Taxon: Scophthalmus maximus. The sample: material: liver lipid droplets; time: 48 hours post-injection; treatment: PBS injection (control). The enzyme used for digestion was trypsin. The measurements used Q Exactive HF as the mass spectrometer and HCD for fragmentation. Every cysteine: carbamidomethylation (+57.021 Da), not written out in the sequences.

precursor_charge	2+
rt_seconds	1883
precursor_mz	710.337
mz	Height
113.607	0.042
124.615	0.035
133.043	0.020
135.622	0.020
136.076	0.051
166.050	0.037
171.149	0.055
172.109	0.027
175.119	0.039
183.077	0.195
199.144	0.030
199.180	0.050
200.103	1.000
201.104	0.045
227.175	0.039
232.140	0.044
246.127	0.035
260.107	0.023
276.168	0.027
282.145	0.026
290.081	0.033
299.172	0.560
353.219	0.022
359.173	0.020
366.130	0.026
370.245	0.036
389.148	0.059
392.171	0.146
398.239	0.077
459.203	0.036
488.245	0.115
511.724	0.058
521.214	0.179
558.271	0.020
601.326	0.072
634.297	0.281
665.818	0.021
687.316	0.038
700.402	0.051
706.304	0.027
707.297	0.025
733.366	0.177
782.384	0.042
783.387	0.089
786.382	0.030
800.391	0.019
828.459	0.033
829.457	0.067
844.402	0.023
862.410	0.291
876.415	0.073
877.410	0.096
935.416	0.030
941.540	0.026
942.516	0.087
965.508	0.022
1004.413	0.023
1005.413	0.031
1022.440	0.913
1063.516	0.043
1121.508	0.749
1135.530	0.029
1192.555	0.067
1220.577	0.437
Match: AQVVCEVLECGR (high)
Modified residues: only the fixed ones
Theoretical neutral mass: 1418.6646 Da
Explained intensity: 80%
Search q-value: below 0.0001
Precursor neutral mass: 1418.659 Da
Fragment matches:
133.04: Imm-C(cam)
171.15: internal VV-CO
172.11: a2+
175.12: y1+
183.08: b2-NH3+
199.14: internal VV
200.10: b2+
201.10: b2+ iso1
232.14: y2+
260.11: internal VC
282.15: b3-NH3+
290.08: internal CE
299.17: b3+
359.17: internal VVC
370.25: a4+
389.15: internal VCE
392.17: y3+
398.24: b4+
511.72: y8++
521.21: y4+
558.27: b5+
634.30: y5+
665.82: y11-H2O++
687.32: b6+
733.37: y6+
786.38: b7+
844.40: y7-H2O+
862.41: y7+
1005.41: y8-NH3+
1022.44: y8+
1121.51: y9+
1220.58: y10+
Looks chimeric with: VTEM[Oxidation]LQVLPSER [z=2] - y4+ 488.25, y6+ 700.40, y7+ 828.46, y8+ 941.54